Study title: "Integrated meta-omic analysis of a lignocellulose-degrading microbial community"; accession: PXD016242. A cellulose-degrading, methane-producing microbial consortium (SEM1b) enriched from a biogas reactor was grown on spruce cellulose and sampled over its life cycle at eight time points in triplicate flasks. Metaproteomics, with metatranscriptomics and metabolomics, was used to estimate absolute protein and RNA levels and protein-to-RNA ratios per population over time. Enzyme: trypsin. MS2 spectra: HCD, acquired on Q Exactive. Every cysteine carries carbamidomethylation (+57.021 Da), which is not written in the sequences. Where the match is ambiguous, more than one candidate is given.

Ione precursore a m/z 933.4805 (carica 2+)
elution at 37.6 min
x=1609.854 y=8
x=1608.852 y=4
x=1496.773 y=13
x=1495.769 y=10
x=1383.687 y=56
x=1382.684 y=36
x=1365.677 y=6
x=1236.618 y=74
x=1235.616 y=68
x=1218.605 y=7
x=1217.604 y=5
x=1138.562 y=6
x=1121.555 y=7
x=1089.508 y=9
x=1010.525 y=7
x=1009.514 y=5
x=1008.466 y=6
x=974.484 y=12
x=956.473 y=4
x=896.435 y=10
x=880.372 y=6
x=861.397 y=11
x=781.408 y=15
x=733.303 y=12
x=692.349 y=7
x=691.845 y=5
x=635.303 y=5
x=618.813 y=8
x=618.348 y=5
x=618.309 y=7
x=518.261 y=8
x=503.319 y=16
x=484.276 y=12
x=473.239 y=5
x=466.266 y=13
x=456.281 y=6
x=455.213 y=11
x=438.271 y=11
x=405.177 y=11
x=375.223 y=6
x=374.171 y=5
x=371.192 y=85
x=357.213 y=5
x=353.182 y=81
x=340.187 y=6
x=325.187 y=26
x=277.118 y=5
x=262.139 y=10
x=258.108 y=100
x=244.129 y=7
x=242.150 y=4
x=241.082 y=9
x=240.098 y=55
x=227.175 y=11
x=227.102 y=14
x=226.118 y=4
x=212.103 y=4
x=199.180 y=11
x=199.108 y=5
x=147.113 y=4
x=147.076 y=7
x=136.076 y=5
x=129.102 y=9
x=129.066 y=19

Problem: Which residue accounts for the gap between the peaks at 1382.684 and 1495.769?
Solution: Subtraction gives 113.085, which matches the residue mass of leucine or isoleucine (L/I) (113.084).

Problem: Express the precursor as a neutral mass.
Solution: The expression (m/z − 1.00728) × 2 evaluates to 1864.946 Da.

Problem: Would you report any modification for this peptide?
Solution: No, nothing to report.

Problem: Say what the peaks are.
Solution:
147.113	y1
262.139	y2
375.223	y3
503.319	y4
618.348	y5
781.408	y6
896.435	y7
1009.514	y8
1138.562	y9
1235.616	y10
618.309	y10++
1382.684	y11
691.845	y11++
1495.769	y12
1608.852	y13
258.108	b2
371.192	b3
484.276	b4
129.102	y1-H2O
244.129	y2-H2O
357.213	y3-H2O
1217.604	y10-H2O
240.098	b2-H2O
241.082	b2-NH3
353.182	b3-H2O
466.266	b4-H2O
456.281	a4
199.108	int. PE-CO
199.180	int. LI-CO
227.102	int. PE
227.175	int. LI
242.150	int. QL
340.187	int. PEI
374.171	int. FPE
455.213	int. PEID
733.303	int. PEIDYD
136.076	Y immonium
618.813	y10++ M+1
692.349	y11++ M+1
1010.525	y8 M+1
1236.618	y10 M+1
1383.687	y11 M+1
1496.773	y12 M+1

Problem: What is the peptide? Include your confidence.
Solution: EQLIFPEIDYDKIDK, 99%

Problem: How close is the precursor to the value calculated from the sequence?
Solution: Calculated m/z: 933.4802; error: +0.3 ppm.

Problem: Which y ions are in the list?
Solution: y1, y2, y3, y4, y5, y6, y7, y8, y9, y10, y11, y12 and y13.

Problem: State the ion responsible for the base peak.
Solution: For m/z 258.108, the assignment is b2: the first 2 residues (EQ), charge 1+.

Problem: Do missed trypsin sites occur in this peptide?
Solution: n = 1; after K12.